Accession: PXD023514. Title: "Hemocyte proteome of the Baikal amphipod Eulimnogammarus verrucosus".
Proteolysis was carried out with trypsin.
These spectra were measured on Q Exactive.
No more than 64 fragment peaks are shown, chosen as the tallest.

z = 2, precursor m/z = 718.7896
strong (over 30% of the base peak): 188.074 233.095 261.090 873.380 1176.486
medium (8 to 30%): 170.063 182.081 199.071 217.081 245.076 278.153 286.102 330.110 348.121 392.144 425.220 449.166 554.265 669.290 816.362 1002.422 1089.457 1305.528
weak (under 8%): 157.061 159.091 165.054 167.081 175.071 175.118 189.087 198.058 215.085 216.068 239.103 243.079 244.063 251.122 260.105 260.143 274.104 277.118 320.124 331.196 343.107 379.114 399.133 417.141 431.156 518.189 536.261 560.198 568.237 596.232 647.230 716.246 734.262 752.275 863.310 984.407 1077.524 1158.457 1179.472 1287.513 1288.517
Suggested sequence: MESSEGFDEFMK
Conf.: near certain
Alternative assignments: none found
Mods: none | Chemical formula: C61H89N13O23S2 | Monoisotopic mass: 1435.5636 Da | Matched intensity: 70% | Bonds covered: 10 of 11 | Order not shown by the fragments: M11-K12
Peak labels: {"157.061": "int(SS-H2O)", "175.071": "int(SS)", "189.087": "int(ES-CO)", "199.071": "int(ES-H2O)", "217.081": "int(ES)", "233.095": "a2", "243.079": "b2-H2O", "245.076": "int(DE)", "260.143": "y2-H2O", "261.090": "b2", "274.104": "int(SEG)", "277.118": "int(EF)", "278.153": "y2", "320.124": "a3", "330.110": "b3-H2O", "348.121": "b3", "392.144": "int(FDE)", "417.141": "b4-H2O", "425.220": "y3", "449.166": "int(EGFD)", "554.265": "y4", "669.290": "y5", "816.362": "y6", "873.380": "y7", "984.407": "y8-H2O", "1002.422": "y8", "1089.457": "y9", "1176.486": "y10", "1287.513": "y11-H2O", "1288.517": "y11-H2O M+1", "1305.528": "y11"}